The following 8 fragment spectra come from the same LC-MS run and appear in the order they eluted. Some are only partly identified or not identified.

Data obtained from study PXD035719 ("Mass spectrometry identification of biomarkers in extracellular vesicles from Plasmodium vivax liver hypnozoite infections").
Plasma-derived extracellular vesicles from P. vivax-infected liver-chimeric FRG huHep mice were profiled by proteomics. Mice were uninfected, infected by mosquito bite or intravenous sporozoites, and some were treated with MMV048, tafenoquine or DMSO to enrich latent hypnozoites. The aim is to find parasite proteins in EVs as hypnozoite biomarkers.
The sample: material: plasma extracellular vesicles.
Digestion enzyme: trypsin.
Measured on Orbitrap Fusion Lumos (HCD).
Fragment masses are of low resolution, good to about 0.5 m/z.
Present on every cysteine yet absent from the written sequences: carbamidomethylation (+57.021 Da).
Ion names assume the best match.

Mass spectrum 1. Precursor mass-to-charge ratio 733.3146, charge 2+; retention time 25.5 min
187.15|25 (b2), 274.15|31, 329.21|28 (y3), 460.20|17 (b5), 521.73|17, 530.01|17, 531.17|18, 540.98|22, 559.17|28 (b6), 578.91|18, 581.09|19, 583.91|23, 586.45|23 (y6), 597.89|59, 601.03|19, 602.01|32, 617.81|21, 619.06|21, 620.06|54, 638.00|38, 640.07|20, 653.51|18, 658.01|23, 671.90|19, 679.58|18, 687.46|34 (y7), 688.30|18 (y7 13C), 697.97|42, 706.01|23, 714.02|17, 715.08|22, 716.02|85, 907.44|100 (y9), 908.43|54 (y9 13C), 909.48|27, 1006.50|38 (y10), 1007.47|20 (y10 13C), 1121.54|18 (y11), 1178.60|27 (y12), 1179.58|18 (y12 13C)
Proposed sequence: GETGDVGM(diox)TGAEGPR
Posterior probability: 90%
Mass error: -0.3 ppm | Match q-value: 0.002

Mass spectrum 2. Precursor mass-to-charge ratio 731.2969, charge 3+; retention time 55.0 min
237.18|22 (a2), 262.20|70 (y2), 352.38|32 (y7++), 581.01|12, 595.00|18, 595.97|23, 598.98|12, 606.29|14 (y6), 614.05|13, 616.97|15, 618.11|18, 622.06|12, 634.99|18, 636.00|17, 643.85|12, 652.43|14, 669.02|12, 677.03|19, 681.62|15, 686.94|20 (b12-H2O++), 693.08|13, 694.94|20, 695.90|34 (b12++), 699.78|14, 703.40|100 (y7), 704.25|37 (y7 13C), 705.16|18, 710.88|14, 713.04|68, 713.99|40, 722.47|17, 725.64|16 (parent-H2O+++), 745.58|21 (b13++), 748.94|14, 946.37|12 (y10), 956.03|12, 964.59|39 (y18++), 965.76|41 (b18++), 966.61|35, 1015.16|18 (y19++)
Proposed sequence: YTYNYEAESSSGVPGTADSR + a calcium ion in place of two protons (+37.947 Da) (site open)
Posterior probability: 40%

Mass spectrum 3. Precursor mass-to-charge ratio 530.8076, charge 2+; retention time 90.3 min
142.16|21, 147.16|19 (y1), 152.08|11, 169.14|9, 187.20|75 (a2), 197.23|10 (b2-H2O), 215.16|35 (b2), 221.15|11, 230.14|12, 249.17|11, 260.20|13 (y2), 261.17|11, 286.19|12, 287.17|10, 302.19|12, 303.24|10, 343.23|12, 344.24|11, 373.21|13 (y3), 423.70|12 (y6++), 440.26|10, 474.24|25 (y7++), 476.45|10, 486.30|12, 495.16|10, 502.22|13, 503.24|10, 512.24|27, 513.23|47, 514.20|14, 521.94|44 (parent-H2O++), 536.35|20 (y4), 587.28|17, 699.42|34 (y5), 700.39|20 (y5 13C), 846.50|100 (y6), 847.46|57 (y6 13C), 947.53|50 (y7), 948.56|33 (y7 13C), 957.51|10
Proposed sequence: LTFYYLIK
Posterior probability: 99%
Mass error: +0.2 ppm | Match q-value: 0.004

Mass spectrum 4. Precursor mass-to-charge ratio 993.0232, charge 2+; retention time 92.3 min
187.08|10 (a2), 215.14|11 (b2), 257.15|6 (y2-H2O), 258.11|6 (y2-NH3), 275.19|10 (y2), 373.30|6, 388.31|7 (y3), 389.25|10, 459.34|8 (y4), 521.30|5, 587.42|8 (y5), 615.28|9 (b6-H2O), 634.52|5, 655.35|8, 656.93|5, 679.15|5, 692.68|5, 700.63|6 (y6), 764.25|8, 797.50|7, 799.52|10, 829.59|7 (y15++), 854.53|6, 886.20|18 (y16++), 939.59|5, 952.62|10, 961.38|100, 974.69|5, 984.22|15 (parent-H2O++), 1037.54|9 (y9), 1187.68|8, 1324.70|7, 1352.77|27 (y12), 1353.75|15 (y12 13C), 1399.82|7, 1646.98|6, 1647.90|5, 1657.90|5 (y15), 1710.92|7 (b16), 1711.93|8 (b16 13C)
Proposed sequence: TILGTM(ox)PAFEVSLQALQK and a sodium ion in place of a proton (+21.982 Da), position not fixed by the fragments
Posterior probability: 90%

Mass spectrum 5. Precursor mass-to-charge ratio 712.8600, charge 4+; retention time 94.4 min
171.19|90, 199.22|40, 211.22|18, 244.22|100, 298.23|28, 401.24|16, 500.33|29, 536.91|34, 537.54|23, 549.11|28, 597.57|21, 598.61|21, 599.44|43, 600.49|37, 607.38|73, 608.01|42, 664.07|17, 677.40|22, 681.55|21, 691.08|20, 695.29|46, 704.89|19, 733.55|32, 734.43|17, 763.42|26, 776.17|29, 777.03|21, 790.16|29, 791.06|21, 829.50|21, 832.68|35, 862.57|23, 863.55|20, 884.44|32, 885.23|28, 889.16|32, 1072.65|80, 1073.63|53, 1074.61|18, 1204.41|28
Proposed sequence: no reliable match

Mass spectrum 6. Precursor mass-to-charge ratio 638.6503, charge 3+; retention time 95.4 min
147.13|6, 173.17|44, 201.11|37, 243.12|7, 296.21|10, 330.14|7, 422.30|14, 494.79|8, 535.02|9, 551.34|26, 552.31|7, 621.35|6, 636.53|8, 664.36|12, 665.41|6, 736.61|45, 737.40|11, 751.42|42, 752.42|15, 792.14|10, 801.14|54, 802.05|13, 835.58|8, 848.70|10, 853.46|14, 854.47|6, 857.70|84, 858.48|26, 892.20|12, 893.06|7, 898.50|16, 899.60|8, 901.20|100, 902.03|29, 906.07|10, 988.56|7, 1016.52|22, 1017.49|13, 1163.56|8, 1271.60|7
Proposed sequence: no reliable match

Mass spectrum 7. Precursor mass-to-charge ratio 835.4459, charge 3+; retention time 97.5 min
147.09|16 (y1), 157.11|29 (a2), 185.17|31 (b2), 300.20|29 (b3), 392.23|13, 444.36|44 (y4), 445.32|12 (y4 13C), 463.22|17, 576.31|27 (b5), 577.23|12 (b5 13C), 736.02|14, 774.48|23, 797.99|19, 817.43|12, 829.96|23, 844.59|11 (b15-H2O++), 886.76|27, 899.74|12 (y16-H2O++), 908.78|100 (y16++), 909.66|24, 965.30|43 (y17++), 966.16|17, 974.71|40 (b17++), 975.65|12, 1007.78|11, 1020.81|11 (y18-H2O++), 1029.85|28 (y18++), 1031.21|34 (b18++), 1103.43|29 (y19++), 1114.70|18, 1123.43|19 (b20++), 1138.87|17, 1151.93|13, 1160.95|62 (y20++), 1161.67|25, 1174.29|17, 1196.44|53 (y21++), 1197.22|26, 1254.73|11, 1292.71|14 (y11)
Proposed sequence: IADFELPTIIVPEQTIEIPSIK plus a calcium ion in place of two protons (+37.947 Da), site not determined
Posterior probability: 40%

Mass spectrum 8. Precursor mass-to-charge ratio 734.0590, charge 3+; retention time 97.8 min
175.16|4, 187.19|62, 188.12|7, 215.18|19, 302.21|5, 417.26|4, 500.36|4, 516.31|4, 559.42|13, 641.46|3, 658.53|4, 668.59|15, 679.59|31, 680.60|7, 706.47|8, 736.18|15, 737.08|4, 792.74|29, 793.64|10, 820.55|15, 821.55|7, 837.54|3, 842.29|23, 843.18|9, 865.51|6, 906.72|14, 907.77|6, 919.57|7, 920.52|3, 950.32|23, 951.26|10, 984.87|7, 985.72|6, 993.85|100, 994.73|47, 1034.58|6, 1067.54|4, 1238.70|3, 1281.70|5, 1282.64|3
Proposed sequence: unidentified